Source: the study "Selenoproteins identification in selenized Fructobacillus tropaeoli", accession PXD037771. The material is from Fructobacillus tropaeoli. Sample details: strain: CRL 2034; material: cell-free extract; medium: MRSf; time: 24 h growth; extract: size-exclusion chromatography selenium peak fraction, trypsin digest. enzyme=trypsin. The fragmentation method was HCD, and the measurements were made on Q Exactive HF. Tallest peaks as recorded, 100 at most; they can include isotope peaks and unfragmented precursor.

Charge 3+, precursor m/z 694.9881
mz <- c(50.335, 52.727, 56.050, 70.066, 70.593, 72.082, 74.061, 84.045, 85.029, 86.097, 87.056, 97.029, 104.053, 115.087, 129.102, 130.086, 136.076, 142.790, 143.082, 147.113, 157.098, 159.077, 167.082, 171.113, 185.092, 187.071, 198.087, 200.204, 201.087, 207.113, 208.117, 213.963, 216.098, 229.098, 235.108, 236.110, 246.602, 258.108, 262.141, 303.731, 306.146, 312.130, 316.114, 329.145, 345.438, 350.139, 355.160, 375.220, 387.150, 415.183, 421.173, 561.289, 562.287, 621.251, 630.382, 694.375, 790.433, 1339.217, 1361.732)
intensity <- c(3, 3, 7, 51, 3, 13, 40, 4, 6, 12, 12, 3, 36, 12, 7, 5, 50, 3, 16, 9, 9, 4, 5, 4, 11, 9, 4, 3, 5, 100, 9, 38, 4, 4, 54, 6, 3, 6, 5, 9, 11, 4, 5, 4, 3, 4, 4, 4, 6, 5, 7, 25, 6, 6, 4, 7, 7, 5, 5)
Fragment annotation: 147.113 y1 +K, 74.061 y1^2, 561.289 y5, 235.108 b2 +AY, 306.146 b3 +A, 421.173 b4 +D, 621.251 b6 +AE, 129.102 y1-18, 130.086 y1-17, 207.113 a2, 157.098 internal PS-28, 159.077 internal AD-28, 167.082 internal PS-18, 185.092 internal PS, 187.071 internal AD, 198.087 internal NT-18, 201.087 internal AE, 216.098 internal NT, 258.108 internal ADA, 316.114 internal DAE, 387.150 internal ADAE, 415.183 internal DAEV, 70.066 imm(P), 72.082 imm(V), 84.045 imm(E-18), 87.056 imm(N), 136.076 imm(Y), 208.117 a2 isotope, 236.110 b2 isotope
ID: AYADAEVNNTTPSSTPSTEK, probability 0.90
Elemental formula: C86H135N23O37; Precursor error: +1.7 ppm; Share of listed intensity explained: 68%; Backbone bonds with an ion: 6 of 19; Source protein: Gram-positive cocci surface proteins LPxTG domain-containing protein (R53137_KAKDMLNK_01483, A0ABM9N162); Position in protein: 1505-1524; Order not fixed by the main ion series: A1-Y2, A5-E6, V7-T15, P16-E19